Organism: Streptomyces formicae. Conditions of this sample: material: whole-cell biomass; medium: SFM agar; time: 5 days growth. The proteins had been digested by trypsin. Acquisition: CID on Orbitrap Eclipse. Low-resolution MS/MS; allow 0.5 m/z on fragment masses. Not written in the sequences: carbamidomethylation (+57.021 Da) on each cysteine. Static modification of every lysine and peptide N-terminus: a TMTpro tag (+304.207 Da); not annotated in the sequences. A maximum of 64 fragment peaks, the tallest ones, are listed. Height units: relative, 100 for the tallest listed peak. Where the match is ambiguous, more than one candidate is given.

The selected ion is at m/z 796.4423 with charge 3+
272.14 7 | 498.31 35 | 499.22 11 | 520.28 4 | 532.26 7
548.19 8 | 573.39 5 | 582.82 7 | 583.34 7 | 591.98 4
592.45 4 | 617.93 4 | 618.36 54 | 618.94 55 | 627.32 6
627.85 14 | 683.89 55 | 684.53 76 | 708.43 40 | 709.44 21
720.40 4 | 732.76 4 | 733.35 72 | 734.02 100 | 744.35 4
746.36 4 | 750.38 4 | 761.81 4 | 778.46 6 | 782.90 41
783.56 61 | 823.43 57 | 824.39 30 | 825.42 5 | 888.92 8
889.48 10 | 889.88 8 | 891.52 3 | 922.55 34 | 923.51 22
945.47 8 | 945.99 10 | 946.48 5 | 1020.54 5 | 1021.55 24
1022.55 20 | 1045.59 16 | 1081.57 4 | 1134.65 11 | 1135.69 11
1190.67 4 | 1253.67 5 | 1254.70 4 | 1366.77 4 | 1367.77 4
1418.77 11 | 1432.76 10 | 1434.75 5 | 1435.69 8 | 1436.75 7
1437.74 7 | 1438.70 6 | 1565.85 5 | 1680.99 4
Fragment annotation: 272.14 is y2 | 498.31 is y4 | 499.22 is y4 isotope | 618.36 is b9-H2O++ | 627.32 is b9++ | 683.89 is b10++ | 708.43 is y6 | 709.44 is y6 isotope | 733.35 is b11++ | 782.90 is b12++ | 823.43 is y7 | 824.39 is y7 isotope | 889.48 is b14++ | 922.55 is y8 | 923.51 is y8 isotope | 945.99 is b15++ | 1021.55 is y9 | 1022.55 is y9 isotope | 1081.57 is b7 | 1134.65 is y10 | 1253.67 is b9 | 1254.70 is b9 isotope | 1366.77 is b10 | 1367.77 is b10 isotope
Call: TSTWSTLTAIVVDPLPEPR (prob. 90%)
Modifications: only the fixed ones | Calculated mass: 2386.3069 Da | Precursor error: -0.8 ppm | Explained intensity: 53% | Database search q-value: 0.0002 | From protein: non-specific serine/threonine protein kinase (KY5_0893c, A0A291Q2E0) | Position in protein: 231-249 | Species: Streptomyces formicae | Observed mass: 2386.305 Da